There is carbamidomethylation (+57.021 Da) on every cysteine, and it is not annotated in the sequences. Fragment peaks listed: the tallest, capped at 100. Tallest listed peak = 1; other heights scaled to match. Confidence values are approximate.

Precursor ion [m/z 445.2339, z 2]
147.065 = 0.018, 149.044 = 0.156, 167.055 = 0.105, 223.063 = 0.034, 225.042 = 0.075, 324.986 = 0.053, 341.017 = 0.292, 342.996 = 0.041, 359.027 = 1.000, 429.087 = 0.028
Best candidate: LCYLALH, 0.35 / another sequence or form, 0.65
Measured neutral mass: 888.453 Da
Assigned peaks: none

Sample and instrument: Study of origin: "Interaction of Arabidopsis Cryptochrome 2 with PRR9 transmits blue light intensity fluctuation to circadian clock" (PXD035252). Species: Arabidopsis thaliana. Experimental condition: genotype: PRR9:PRR9-GFP transgenic; material: seedlings; treatment: blue light 40 µmol m-2 s-1; time: 5 h blue light from ZT0 (ZT5); medium: MS medium with 3% sucrose; extract: GFP-Trap immunoprecipitation of PRR9-GFP, on-bead trypsin digest. Enzymatic digestion was performed using trypsin. Instrument used: Orbitrap Fusion Lumos. Fragmentation used: HCD.